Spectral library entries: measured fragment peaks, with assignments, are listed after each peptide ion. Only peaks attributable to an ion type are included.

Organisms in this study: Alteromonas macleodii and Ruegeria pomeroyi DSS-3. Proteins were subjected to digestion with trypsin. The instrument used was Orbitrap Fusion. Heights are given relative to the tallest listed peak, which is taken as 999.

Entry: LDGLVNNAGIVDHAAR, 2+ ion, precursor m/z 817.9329
158.092: 50 (y1-17)
175.119: 468 (y1)
185.165: 73 (internal LV-28)
201.122: 53 (a2)
213.160: 43 (internal LV)
214.118: 42 (internal VN)
229.118: 159 (b2)
246.154: 81 (y2)
258.144: 62 (a3)
286.139: 999 (b3)
317.192: 142 (y3)
371.229: 437 (a4)
385.207: 215 (internal DGLV)
399.222: 147 (b4)
454.251: 864 (y4)
569.281: 225 (y5)
668.347: 332 (y6)
780.381: 54 (b8-17)
781.430: 150 (y7)
808.934: 80 (prec-18^2)
837.417: 56 (b9-17)
838.446: 602 (y8)
909.491: 403 (y9)
1023.533: 309 (y10)
1120.563: 66 (y11-17)
1137.576: 747 (y11)
1219.599: 53 (y12-17)
1236.633: 277 (y12)
Conf.: 99%

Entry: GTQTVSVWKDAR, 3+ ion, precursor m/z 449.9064
158.092: 102 (y1-17)
159.076: 178 (b2)
159.092: 263 (Imm-W)
159.112: 126 (internal VS-28)
173.128: 260 (internal TV-28)
175.119: 267 (y1)
187.108: 64 (internal VS)
201.123: 92 (internal TV)
212.103: 109 (internal TQ-18)
230.114: 58 (internal TQ)
246.156: 999 (y2)
269.124: 71 (b3-18)
315.182: 50 (internal WK)
338.182: 116 (y5^2)
361.183: 226 (y3)
430.208: 48 (internal WKD)
431.233: 176 (y7^2)
480.768: 56 (y8^2)
489.278: 240 (y4)
531.291: 57 (y9^2)
586.315: 68 (y10-18^2)
586.810: 112 (y10-17^2)
675.356: 484 (y5)
774.426: 111 (y6)
861.457: 381 (y7)
960.527: 91 (y8)
Conf.: 99%

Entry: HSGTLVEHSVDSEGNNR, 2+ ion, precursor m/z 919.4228
175.119: 133 (y1)
225.098: 546 (b2)
365.156: 91 (b4-18)
383.167: 105 (b4)
460.225: 520 (y4)
478.243: 174 (b5-18)
496.246: 693 (b5)
595.320: 341 (b6)
676.300: 999 (y6)
724.360: 164 (b7)
791.319: 127 (y7)
807.377: 108 (y15^2)
850.894: 295 (y16^2)
851.396: 558 (y16^2 13C)
890.394: 127 (y8)
910.416: 572 (prec-18^2)
977.435: 548 (y9)
1114.486: 674 (y10)
1162.557: 137 (b11)
1243.525: 744 (y11)
1342.608: 315 (y12)
1613.746: 275 (y15)
Conf.: 99%